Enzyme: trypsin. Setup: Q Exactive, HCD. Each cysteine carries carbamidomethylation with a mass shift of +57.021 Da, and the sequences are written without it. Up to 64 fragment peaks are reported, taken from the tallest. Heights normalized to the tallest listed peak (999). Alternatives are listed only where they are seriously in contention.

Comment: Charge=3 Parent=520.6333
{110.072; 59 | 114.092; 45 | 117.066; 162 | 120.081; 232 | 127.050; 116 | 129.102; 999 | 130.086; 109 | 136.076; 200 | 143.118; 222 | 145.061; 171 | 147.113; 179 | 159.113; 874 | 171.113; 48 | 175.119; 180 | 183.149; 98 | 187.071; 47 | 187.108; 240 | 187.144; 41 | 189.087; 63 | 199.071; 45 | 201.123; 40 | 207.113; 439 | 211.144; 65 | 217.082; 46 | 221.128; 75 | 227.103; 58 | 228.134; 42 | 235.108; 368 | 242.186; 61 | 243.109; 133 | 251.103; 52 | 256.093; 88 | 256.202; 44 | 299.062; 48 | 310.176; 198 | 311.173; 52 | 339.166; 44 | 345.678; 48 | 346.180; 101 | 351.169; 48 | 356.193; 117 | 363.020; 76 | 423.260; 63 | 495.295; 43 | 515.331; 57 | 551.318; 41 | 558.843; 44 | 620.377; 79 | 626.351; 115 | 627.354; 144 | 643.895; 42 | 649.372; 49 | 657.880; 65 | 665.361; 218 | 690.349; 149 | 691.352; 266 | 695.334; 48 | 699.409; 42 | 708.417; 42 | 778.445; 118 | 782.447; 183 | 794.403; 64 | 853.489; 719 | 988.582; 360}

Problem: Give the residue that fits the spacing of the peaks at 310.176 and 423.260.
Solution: The spacing comes out at 113.084. That corresponds to leucine or isoleucine (L/I), residue mass 113.084.

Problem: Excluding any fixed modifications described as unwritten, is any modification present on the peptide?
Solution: No, nothing to report.

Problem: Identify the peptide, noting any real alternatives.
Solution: GSEGLKPIINQIYK
P(correct): 99%
Other possibilities: n/a

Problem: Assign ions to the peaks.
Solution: 129.102 -> y(1)-H2O+; 988.582 -> y(8)+; 665.361 -> y(5)+; 136.076 -> Imm-Y; 310.176 -> y(2)+; 782.447 -> b(8)+; 147.113 -> y(1)+; 145.061 -> b(2)+; 117.066 -> a(2)+; 778.445 -> y(6)+; 356.193 -> int(INQ); 127.050 -> b(2)-H2O+; 130.086 -> y(1)-NH3+; 256.093 -> b(3)-H2O+; 423.260 -> y(3)+; 558.843 -> y(9)++; 699.409 -> y(12)-H2O++; 708.417 -> y(12)++; 643.895 -> y(11)++; 551.318 -> y(4)+

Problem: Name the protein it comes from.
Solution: Type II secretion system protein E (Cthe_0629, A3DD35, Acetivibrio thermocellus), residues 402 to 415.

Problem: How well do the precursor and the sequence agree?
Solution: theoretical_mz=520.6312; error=+4.0 ppm.

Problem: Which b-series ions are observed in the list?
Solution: b2 and b8.